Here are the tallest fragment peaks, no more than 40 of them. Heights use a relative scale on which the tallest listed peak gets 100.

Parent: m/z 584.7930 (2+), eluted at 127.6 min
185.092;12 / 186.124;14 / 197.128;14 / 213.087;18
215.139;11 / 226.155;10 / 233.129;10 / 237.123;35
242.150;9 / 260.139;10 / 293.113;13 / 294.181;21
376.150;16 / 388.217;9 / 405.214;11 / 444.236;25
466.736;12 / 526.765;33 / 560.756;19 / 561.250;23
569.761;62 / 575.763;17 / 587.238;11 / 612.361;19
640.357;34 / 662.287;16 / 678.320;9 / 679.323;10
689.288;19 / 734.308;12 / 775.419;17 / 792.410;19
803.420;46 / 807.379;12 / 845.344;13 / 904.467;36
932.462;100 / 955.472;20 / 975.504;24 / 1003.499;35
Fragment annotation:
ion	m/z
y2	237.123
b3	444.236
b5	640.357
b6	803.420
b7	932.462
b7++	466.736
b8	1003.499
a2	260.139
a5	612.361
a7	904.467
a8	975.504
Peptide candidates:
1) TWRPVYEAF, almost certain, 98%
Modified residues: none; Elemental formula: C57H77N13O14; Monoisotopic mass: 1167.5713 Da; Error: +0.1 ppm; Explained intensity: 44%; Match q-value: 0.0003; Organism: Chlorobaculum tepidum; Precursor neutral mass: 1167.571 Da; Order taken from the database: T1-R3, P4-V5

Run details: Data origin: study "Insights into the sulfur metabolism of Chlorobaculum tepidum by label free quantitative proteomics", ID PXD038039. Organism: Chlorobaculum tepidum TLS. Experimental condition: material: whole cell lysate; time: 20 hours post incubation. The protease here was trypsin. Fragmentation: HCD.